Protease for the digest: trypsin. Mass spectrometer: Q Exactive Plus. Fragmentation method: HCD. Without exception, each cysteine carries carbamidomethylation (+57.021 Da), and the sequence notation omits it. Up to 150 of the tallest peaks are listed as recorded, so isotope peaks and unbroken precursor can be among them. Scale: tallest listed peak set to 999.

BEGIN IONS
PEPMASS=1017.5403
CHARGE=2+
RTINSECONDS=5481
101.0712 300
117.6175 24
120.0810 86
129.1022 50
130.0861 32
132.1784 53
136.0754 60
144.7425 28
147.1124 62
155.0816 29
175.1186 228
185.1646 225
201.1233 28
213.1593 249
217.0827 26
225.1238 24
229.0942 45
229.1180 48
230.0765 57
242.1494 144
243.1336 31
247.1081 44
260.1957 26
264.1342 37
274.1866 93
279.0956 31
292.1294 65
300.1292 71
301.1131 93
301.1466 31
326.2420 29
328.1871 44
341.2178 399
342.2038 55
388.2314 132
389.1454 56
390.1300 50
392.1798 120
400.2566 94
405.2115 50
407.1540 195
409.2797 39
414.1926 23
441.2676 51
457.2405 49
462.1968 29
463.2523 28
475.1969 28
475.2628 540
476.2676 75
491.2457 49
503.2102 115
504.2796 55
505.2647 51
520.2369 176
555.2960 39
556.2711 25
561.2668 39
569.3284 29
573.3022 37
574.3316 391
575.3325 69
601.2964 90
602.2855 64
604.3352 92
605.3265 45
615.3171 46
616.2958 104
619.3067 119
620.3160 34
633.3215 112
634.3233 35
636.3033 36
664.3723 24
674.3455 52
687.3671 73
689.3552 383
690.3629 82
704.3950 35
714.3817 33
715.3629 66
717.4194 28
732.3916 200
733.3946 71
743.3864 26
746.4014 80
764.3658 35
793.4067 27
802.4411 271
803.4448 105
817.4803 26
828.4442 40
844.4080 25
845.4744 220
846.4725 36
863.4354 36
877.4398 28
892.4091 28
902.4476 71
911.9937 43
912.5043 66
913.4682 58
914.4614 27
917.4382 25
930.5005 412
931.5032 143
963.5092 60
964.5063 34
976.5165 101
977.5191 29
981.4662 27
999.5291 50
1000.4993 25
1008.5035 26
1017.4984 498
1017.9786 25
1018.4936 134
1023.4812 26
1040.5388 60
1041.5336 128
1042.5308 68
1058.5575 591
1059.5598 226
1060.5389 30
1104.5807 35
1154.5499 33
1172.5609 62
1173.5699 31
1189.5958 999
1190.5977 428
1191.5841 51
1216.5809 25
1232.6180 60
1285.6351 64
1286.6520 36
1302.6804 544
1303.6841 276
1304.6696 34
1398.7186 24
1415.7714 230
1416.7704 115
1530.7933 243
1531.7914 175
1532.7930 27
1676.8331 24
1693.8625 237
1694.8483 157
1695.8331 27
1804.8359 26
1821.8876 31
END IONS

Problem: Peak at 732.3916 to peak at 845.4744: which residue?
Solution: The gap amounts to 113.0828; the matching residue is leucine or isoleucine (L/I) at residue mass 113.0841.

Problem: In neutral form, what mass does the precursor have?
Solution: Taking the proton mass 1.00728 off the m/z and then multiplying by 2 gives 2033.066 Da.

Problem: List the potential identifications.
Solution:
- VLQYDLLMQQLDVSNVR - high, 99%

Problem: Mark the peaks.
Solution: 101.0712 is imm. Q; 136.0754 is imm. Y; 175.1186 is y(1); 185.1646 is a(2); 201.1233 is DL-CO internal; 213.1593 is b(2); 229.1180 is DL internal; 242.1494 is LQ internal; 264.1342 is QY-CO internal; 274.1866 is y(2); 279.0956 is YD internal; 292.1294 is QY internal; 328.1871 is LDV internal; 341.2178 is b(3); 342.2038 is DLL internal; 388.2314 is y(3); 392.1798 is YDL internal; 405.2115 is LQY internal; 407.1540 is QYD internal; 457.2405 is y(8)-NH3²⁺; 475.2628 is y(4); 476.2676 is y(4) isotope; 504.2796 is b(4); 505.2647 is YDLL internal; 520.2369 is LQYD internal; 574.3316 is y(5); 575.3325 is y(5) isotope; 601.2964 is b(5)-H2O; 602.2855 is b(5)-NH3; 619.3067 is b(5); 689.3552 is y(6); 690.3629 is y(6) isotope; 704.3950 is a(6); 714.3817 is b(6)-H2O; 715.3629 is b(6)-NH3; 732.3916 is b(6); 733.3946 is b(6) isotope; 802.4411 is y(7); 803.4448 is y(7) isotope; 817.4803 is a(7); 828.4442 is b(7)-NH3; 845.4744 is b(7); 846.4725 is b(7) isotope; 902.4476 is y(15)-H2O²⁺; 913.4682 is y(8)-NH3; 930.5005 is y(8); 931.5032 is y(8) isotope; 976.5165 is b(8); 977.5191 is b(8) isotope; 1040.5388 is y(9)-H2O; 1041.5336 is y(9)-NH3; 1042.5308 is y(9)-NH3 isotope; 1058.5575 is y(9); 1059.5598 is y(9) isotope; 1104.5807 is b(9); 1172.5609 is y(10)-NH3; 1173.5699 is y(10)-NH3 isotope; 1189.5958 is y(10); 1190.5977 is y(10) isotope; 1302.6804 is y(11); 1303.6841 is y(11) isotope; 1415.7714 is y(12); 1416.7704 is y(12) isotope; 1530.7933 is y(13); 1531.7914 is y(13) isotope; 1532.7930 is y(13) 2nd isotope; 1676.8331 is y(14)-NH3; 1693.8625 is y(14)
Probable co-eluting peptide: NNAIVCNIGHFDNEIDM[Oxidation]LGLETYPGVK (3+), giving 147.1124 is y(1); 229.0942 is b(2); 300.1292 is b(3); 400.2566 is y(4); 793.4067 is y(7); 963.5092 is y(9)